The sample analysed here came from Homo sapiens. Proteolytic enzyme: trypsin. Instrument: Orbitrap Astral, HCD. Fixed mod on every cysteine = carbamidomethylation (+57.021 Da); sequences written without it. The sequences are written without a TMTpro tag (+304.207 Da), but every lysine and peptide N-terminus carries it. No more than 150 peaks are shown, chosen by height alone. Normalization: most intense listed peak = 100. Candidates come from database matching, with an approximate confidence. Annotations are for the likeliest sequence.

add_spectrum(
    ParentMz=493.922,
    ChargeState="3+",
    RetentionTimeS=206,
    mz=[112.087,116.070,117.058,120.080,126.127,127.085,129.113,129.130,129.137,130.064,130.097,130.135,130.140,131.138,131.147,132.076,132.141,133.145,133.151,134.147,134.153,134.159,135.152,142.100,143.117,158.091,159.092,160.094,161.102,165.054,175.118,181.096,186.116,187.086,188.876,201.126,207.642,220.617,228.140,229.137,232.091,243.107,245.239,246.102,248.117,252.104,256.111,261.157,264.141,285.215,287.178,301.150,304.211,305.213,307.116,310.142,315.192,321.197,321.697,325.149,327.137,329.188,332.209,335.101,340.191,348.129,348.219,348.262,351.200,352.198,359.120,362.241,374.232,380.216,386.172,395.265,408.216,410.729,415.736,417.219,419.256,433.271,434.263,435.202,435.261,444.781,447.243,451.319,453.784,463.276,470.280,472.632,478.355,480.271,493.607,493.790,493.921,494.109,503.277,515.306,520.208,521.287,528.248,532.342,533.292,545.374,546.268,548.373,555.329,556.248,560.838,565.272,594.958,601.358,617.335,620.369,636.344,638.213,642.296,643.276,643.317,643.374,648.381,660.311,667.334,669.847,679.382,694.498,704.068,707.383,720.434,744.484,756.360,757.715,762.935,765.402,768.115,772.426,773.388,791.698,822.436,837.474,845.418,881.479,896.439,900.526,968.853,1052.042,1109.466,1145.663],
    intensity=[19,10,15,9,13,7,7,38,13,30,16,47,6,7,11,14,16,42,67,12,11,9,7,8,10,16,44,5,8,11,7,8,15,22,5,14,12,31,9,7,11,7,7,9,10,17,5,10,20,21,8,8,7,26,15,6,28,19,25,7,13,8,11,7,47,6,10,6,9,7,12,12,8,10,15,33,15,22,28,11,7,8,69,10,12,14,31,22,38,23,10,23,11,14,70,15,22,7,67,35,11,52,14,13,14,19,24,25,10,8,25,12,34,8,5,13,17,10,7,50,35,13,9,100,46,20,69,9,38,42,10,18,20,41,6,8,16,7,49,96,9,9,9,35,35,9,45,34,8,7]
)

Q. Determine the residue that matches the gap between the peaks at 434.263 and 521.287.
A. Difference 87.024, in line with serine (S) (residue mass 87.032).

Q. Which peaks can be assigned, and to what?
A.
175.118	y1+
417.219	y3+
546.268	y4+
660.311	y5+
773.388	y6+
434.263	b1+
521.287	b2+
707.383	b3+
158.091	y1-NH3+
528.248	y4-H2O+
642.296	y5-H2O+
643.276	y5-NH3+
756.360	y6-NH3+
503.277	b2-H2O+
679.382	a3+
493.921	precursor+++
112.087	imm R-NH3
129.113	imm R
159.092	imm W
305.213	cleaved tag
126.127	reporter
129.130	reporter
129.137	reporter
130.135	reporter
130.140	reporter
131.138	reporter
131.147	reporter
132.141	reporter
133.145	reporter
133.151	reporter
134.147	reporter
134.153	reporter
134.159	reporter
135.152	reporter
160.094	imm W M+1

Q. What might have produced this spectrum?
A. ESWLNENQR (99%)

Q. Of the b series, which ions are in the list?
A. b1, b2 and b3.